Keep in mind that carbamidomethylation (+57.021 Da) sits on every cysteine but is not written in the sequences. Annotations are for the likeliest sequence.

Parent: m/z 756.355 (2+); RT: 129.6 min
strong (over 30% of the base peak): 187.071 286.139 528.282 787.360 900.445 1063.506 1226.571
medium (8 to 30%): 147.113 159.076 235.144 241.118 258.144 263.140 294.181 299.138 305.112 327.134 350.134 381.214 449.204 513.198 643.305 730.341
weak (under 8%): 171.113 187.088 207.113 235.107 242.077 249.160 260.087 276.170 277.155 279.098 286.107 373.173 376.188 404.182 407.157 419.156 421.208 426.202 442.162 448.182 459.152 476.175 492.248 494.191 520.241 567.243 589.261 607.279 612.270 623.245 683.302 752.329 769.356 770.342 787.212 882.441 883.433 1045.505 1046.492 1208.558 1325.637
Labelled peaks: 787.360 y7, 286.139 b3, 187.071 b2, 900.445 y8, 1063.506 y9, 1226.571 y10, 528.282 y4, 299.138 internal YY-28, 381.214 y3, 159.076 a2, 449.204 b4, 258.144 a3, 730.341 y6, 327.134 internal YY, 294.181 y2, 643.305 y5, 235.144 internal VY-28, 350.134 internal SDF, 263.140 internal VY, 147.113 y1, 373.173 internal LGSD, 612.270 b5, 235.107 internal FS, 407.157 internal GSDF, 1045.505 y9-18, 769.356 y7-18, 426.202 internal VYY, 421.208 a4, 882.441 y8-18, 260.087 internal GSD, 1208.558 y10-18, 277.155 y2-17, 207.113 internal FS-28, 276.170 y2-18, 770.342 y7-17, 242.077 internal GSD-18, 171.113 internal AV, 1325.637 y11
Likeliest peptide: DAVYYLGSDFSFK (prob. 99%)
Modified residues: none; Formula: C72H98N14O22; Theoretical neutral mass: 1510.6980 Da; Intensity explained: 89%; Bonds covered: 11 of 12; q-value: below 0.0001

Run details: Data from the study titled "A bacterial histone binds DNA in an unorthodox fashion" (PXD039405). Conditions of this sample: organism: Bdellovibrio bacteriovorus; material: cells; extract: whole cell extract; method: Q Exactive, HCD, 120 min gradient. The peptides come from proteins digested with trypsin. Dissociation method: HCD.